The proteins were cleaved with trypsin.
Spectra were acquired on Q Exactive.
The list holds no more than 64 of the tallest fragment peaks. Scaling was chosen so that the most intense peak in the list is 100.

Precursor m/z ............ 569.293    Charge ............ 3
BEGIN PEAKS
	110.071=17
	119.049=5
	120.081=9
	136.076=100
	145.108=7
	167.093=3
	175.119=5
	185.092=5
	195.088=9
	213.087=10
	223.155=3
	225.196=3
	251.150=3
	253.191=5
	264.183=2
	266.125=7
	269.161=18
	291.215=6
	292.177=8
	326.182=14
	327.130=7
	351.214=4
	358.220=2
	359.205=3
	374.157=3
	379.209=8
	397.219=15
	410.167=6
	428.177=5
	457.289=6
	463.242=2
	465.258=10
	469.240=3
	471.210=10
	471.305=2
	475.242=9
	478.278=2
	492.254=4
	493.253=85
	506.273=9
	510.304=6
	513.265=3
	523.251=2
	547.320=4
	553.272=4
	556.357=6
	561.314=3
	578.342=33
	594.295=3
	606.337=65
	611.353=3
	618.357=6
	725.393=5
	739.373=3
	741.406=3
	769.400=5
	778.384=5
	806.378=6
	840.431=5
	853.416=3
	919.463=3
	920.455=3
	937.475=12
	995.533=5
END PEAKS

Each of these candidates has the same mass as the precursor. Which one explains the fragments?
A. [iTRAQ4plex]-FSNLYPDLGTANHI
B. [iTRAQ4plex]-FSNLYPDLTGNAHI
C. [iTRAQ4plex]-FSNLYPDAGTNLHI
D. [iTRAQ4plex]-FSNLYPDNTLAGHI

D

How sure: very high, 99%
Assigned peaks: y2 at 269.161 | y3 at 326.182 | y4 at 397.219 | y5 at 510.304 | y6 at 611.353 | y7 at 725.393 | y9 at 937.475 | y9 2+ at 469.240 | b1 at 292.177 | b2 at 379.209 | b3 at 493.253 | b4 at 606.337 | b5 at 769.400 | y2-H2O at 251.150 | y9-H2O at 919.463 | y9-NH3 at 920.455 | b3-H2O at 475.242 | a1 at 264.183 | a2 at 351.214 | a3 at 465.258 | a4 at 578.342 | a5 at 741.406 | GH-CO internal at 167.093 | PD-CO internal at 185.092 | GH internal at 195.088 | PD internal at 213.087 | AGH internal at 266.125 | PDN internal at 327.130 | PDNT internal at 428.177 | imm H at 110.071 | imm F at 120.081 | imm Y at 136.076 | whole tag at 145.108